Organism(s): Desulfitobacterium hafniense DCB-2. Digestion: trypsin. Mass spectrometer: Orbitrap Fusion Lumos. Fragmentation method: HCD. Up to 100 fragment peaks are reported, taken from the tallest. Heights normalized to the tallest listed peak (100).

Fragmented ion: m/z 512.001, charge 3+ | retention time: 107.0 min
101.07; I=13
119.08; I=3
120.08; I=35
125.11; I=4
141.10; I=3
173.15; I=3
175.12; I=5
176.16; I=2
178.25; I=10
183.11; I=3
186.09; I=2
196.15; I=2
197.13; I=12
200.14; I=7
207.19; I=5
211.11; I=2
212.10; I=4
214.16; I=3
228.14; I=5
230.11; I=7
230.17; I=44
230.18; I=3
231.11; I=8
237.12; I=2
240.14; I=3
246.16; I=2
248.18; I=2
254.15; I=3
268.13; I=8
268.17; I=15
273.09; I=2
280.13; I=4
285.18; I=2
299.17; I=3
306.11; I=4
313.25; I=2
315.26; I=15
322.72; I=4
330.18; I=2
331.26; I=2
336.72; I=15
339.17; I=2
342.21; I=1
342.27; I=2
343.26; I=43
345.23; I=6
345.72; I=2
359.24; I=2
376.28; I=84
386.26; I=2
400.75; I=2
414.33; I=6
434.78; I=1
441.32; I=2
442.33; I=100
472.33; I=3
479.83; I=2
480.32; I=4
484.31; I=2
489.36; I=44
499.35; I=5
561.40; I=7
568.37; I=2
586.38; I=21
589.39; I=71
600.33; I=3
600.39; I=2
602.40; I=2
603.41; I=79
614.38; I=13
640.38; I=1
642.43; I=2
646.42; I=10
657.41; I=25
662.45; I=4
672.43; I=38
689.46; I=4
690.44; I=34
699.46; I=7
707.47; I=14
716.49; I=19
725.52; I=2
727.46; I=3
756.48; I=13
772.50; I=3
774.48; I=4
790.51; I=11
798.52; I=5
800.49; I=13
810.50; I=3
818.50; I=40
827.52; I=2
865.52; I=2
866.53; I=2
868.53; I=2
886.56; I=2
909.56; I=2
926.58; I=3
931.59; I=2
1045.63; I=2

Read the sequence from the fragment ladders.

In neutral form, the 3+ precursor at m/z 512.001 has a mass of 1532.981 Da.

In the y series, reading runs from the C-terminus and begins at water plus a proton (19.018):
y1 376.28: +357.26 = K(+229.16)
y2 489.36: +113.08 = L/I
y3 603.41: +114.05 = N
y4 716.49: +113.08 = L/I
Intact peptide (MH+) less the final y ion: 817.50 = a gap, left open

Start at 1.007 (a proton) and follow the b series from the N-terminus:
b1 343.26: +342.25 = L/I with the terminal +229.16
b2 442.33: +99.07 = V
b3 589.39: +147.06 = F
b4 690.44: +101.05 = T
b5 818.50: +128.06 = Q
b6 931.59: +113.09 = L/I
b7 1045.63: +114.04 = N
MH+ - H2O - last b ion: 470.35 = a gap (could be K(+229.16) + L/I, in either order)

Answer: the peptide is [+229.1629]-IVFTQINLK[+229.1629], with calculated mass 1532.970 Da. The steps do not tell L from I, so the letters chosen there are not shown by the ladders.

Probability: 99%
Peak annotations:
442.33: b2
376.28: y1
603.41: y3
589.39: b3
230.17: intact tag
489.36: y2
343.26: b1
818.50: b5
672.43: b4-H2O
120.08: immonium F
690.44: b4
586.38: y3-NH3
716.49: y4
315.26: a1
800.49: b5-H2O
101.07: immonium Q
790.51: a5
561.40: a3
200.14: internal IN-CO
230.11: internal TQ
699.46: y4-NH3
414.33: a2
228.14: internal IN
212.10: internal TQ-H2O
662.45: a4
827.52: y5-NH3
931.59: b6
1045.63: b7